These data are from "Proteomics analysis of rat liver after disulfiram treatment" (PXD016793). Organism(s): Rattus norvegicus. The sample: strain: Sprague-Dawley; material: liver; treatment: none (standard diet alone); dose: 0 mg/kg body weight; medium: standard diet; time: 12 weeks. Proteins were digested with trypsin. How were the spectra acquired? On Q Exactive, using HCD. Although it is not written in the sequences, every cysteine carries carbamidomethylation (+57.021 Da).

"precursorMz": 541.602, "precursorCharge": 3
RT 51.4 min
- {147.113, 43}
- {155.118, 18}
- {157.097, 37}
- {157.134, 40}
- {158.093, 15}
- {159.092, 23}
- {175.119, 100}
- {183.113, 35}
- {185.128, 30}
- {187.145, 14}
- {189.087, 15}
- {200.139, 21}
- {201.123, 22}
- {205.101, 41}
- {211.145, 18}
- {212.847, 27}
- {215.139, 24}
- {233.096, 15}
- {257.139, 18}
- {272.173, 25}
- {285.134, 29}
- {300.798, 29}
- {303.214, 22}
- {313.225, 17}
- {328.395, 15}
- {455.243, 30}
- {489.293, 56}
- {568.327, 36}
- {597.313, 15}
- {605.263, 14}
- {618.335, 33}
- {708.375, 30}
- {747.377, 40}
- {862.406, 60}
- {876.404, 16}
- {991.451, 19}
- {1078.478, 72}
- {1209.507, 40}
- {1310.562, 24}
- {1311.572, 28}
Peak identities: 175.12 = y1 +R; 303.21 = y2 +K; 489.29 = y3 +W; 618.34 = y4 +E; 747.38 = y5 +E; 862.41 = y6 +D; 991.45 = y7 +E; 1078.48 = y8 +S; 1209.51 = y9 +M; 605.26 = y9(2+); 1310.56 = y10 +T; 200.14 = b2 +KA; 313.23 = b3 +I; 876.40 = b8; 158.09 = y1-NH3; 183.11 = b2-NH3; 157.13 = int(AI-CO); 185.13 = int(AI); 187.15 = int(IT-CO); 205.10 = int(TM-CO); 215.14 = int(IT); 233.10 = int(TM); 159.09 = W immonium; 1311.57 = y10+i
Candidate: KAITMSEDEEWKR
Assignment confidence: very high
Molecular formula: C69H111N19O24S
Matched intensity: 66%
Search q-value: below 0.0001
Protein's organism: Rattus norvegicus
Order taken from the database: K1-A2